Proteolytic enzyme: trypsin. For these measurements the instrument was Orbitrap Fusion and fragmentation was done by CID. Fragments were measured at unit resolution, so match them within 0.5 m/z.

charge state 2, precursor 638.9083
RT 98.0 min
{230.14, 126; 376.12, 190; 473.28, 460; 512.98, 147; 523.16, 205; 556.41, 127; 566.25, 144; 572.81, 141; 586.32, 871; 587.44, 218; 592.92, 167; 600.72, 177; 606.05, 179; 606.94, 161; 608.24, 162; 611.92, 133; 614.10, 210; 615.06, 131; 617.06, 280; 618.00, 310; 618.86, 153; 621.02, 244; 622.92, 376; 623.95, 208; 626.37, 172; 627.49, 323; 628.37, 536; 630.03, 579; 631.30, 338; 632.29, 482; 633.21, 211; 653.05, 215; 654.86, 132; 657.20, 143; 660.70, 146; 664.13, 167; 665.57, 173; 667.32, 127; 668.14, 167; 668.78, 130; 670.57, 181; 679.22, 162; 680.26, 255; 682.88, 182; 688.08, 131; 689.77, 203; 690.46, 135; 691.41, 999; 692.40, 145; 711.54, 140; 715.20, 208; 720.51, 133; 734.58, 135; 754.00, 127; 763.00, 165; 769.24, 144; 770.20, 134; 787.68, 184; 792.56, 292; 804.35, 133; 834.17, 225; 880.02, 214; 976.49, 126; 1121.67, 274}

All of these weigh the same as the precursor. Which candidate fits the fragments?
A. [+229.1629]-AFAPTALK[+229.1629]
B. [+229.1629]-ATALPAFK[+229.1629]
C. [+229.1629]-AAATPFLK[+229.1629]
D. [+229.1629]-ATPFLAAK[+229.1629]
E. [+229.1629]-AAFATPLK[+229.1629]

Chosen: B ([+229.1629]-ATALPAFK[+229.1629]). Matching b and y ions: 2 for A, 8 for B, 3 for C, 3 for D and 4 for E.

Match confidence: 95%
Assignments: y1+ (376.12) | y2+ (523.16) | y4+ (691.41) | y5+ (804.35) | y7+ (976.49) | b3+ (473.28) | b4+ (586.32) | precursor-H2O++ (630.03) | b4+ isotope (587.44) | y4+ isotope (692.40)